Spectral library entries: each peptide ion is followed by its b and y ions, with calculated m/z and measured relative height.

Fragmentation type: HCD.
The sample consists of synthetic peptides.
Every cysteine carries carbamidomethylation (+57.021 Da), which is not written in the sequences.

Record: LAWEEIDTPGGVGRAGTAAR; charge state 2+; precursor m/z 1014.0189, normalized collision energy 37
• 175.119 / 16 [y1]
• 185.128 / 1 [b2]
• 246.156 / 1 [y2]
• 317.193 / 2 [y3]
• 371.208 / 6 [b3]
• 475.262 / 3 [y5]
• 500.250 / 7 [b4]
• 535.297 / 16 [y12(2+)]
• 546.299 / 8 [y6]
• 585.821 / 100 [y13(2+)]
• 629.293 / 5 [b5]
• 643.334 / 3 [y14(2+)]
• 699.876 / 7 [y15(2+)]
• 742.377 / 10 [b6]
• 764.397 / 8 [y16(2+)]
• 857.404 / 3 [b7]
• 921.958 / 5 [y18(2+)]
• 957.477 / 2 [y19(2+)]
• 958.452 / 2 [b8]
• 1069.586 / 5 [y12]
• 1170.634 / 4 [y13]
• 1268.616 / 9 [b12]
• 1285.661 / 2 [y14]
• 1481.738 / 2 [b14]
• 1852.919 / 2 [b19]

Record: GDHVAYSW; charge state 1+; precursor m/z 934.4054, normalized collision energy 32
• 310.115 / 100 [b3]
• 409.183 / 45 [b4]
• 480.220 / 40 [b5]
• 643.283 / 14 [b6]
• 730.315 / 6 [b7]

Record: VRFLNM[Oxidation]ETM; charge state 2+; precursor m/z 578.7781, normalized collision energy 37
• 150.058 / 61 [y1]
• 251.106 / 44 [y2]
• 256.177 / 20 [b2]
• 315.690 / 13 [b5(2+)]
• 389.207 / 18 [b6(2+)]
• 403.245 / 12 [b3]
• 516.329 / 38 [b4]
• 630.372 / 100 [b5]
• 777.408 / 29 [b6]
• 906.450 / 29 [b7]
• 1007.498 / 5 [b8]

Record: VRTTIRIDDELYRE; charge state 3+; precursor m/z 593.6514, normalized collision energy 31
• 148.060 / 16 [y1]
• 256.177 / 8 [b2]
• 304.162 / 4 [y2]
• 357.224 / 2 [b3]
• 364.232 / 17 [b6(2+)]
• 420.774 / 3 [b7(2+)]
• 458.272 / 6 [b4]
• 467.225 / 10 [y3]
• 478.288 / 100 [b8(2+)]
• 535.801 / 100 [b9(2+)]
• 571.356 / 5 [b5]
• 580.309 / 26 [y4]
• 600.323 / 32 [b10(2+)]
• 604.799 / 3 [y9(2+)]
• 656.865 / 28 [b11(2+)]
• 661.341 / 2 [y10(2+)]
• 709.352 / 42 [y5]
• 711.865 / 9 [y11(2+)]
• 738.396 / 20 [b12(2+)]
• 762.389 / 46 [y12(2+)]
• 824.378 / 39 [y6]
• 939.405 / 11 [y7]
• 1052.490 / 6 [y8]

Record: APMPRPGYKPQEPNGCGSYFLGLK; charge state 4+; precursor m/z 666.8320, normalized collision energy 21
• 147.113 / 9 [y1]
• 169.097 / 25 [b2]
• 260.197 / 3 [y2]
• 289.189 / 4 [y5(2+)]
• 300.138 / 8 [b3]
• 317.218 / 22 [y3]
• 370.721 / 20 [y6(2+)]
• 414.237 / 16 [y7(2+)]
• 430.302 / 17 [y4]
• 442.747 / 17 [y8(2+)]
• 451.564 / 2 [b12(3+)]
• 483.915 / 3 [b13(3+)]
• 499.766 / 3 [b9(2+)]
• 521.929 / 14 [b14(3+)]
• 522.763 / 27 [y9(2+)]
• 540.937 / 25 [b15(3+)]
• 551.273 / 19 [y10(2+)]
• 553.292 / 2 [b5]
• 577.371 / 59 [y5]
• 594.280 / 25 [b16(3+)]
• 608.295 / 4 [y11(2+)]
• 613.287 / 14 [b17(3+)]
• 642.298 / 19 [b18(3+)]
• 656.821 / 22 [y12(2+)]
• 676.843 / 28 [b12(2+)]
• 725.369 / 2 [b13(2+)]
• 740.434 / 67 [y6]
• 745.675 / 4 [b20(3+)]
• 782.390 / 40 [b14(2+)]
• 789.063 / 48 [y21(3+)]
• 810.901 / 45 [b15(2+)]
• 827.466 / 35 [y7]
• 832.744 / 51 [y22(3+)]
• 865.095 / 26 [y23(3+)]
• 870.429 / 3 [b8]
• 884.488 / 100 [y8]
• 890.917 / 20 [b16(2+)]
• 919.427 / 22 [b17(2+)]
• 962.943 / 14 [b18(2+)]
• 1044.518 / 13 [y9]
• 1056.515 / 2 [y19(2+)]
• 1101.540 / 8 [y10]
• 1118.009 / 3 [b20(2+)]
• 1203.062 / 3 [b22(2+)]